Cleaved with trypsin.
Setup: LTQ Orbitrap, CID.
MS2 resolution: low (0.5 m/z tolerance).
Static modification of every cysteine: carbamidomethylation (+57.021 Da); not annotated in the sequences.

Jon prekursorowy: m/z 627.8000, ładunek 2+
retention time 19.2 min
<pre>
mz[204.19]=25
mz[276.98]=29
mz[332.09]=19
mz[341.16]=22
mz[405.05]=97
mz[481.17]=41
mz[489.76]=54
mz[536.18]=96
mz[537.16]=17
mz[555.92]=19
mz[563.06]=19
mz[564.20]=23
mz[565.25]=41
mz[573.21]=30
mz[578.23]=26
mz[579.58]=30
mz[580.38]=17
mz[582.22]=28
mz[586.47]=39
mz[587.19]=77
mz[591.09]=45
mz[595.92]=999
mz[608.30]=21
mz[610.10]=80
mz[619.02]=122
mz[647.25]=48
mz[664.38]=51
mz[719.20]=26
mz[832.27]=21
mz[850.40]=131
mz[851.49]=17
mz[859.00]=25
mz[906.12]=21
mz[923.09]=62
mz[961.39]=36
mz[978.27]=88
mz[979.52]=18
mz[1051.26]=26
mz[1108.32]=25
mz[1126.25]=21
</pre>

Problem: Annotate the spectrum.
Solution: 850.40 y7; 619.02 precursor-H2O(2+); 405.05 b3; 536.18 y5; 978.27 y8; 489.76 y8(2+); 664.38 y6; 647.25 y6-NH3; 591.09 b4; 961.39 y8-NH3; 573.21 b4-H2O; 276.98 b2; 1051.26 b8; 719.20 b5; 1108.32 b9; 204.19 y2; 332.09 y3; 851.49 y7+i; 537.16 y5+i

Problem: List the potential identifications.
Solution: M[+15.9949]EQWQGFKGK
Confidence in the match: 0.99

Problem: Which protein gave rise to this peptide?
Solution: Formate acetyltransferase (C8U37_10827, A0A2T5IKY9), residues 1 to 10.